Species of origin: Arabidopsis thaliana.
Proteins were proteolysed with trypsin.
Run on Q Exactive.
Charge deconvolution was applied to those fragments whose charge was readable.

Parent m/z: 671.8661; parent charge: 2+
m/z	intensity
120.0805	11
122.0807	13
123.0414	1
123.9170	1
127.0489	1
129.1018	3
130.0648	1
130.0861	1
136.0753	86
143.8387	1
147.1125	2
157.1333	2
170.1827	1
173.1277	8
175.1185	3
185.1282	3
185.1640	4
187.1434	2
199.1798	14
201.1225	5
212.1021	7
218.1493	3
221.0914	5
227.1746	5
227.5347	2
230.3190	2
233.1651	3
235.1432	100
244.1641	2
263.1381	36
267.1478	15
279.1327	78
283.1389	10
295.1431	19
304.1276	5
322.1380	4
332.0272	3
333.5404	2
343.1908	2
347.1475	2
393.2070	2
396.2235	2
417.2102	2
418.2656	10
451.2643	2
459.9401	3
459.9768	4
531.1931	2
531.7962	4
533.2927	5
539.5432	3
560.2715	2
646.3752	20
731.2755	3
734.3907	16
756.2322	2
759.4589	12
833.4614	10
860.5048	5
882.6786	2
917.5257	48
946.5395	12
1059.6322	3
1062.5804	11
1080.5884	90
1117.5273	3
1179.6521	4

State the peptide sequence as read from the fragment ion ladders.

A precursor at m/z 671.8661 with charge 2+ means a neutral mass of 1341.718 Da.

y series, C-terminal residue first, counted from water plus a proton (19.018):
y1 147.1125: +128.0947 = K
y2 218.1493: +71.0368 = A
y4 418.2656: +200.1163 = a gap, perhaps L/I + S, or T + V
y5 533.2927: +115.0271 = D
y6 646.3752: +113.0825 = L/I
y7 759.4589: +113.0837 = L/I
y8 860.5048: +101.0459 = T
y9 917.5257: +57.0209 = G
y10 1080.5884: +163.0627 = Y
y11 1179.6521: +99.0637 = V
How far from the last y ion to MH+? 163.07 = Y

These steps get as far as YVYGTLLD<gap 200.1163>AK, leaving the gaps open. Each L may be isoleucine.

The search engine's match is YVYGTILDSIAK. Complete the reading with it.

SI accounts for the 200.1163 gap (calc. 200.116).
Whole peptide: calculated 1341.718 Da, measured 1341.718.

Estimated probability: 0.99
Peak annotations:
129.1018  y1-H2O+
130.0861  y1-NH3+
136.0753  immonium Y
147.1125  y1+
157.1333  int. IA-CO
185.1282  int. IA
199.1798  int. IL-CO
201.1225  y2-NH3+
218.1493  y2+
221.0914  int. YG
227.1746  int. IL
235.1432  a2+
263.1381  b2+
304.1276  int. YGT-H2O
322.1380  int. YGT
418.2656  y4+
531.7962  y10-H2O++
533.2927  y5+
646.3752  y6+
759.4589  y7+
860.5048  y8+
917.5257  y9+
1062.5804  y10-H2O+
1080.5884  y10+
1179.6521  y11+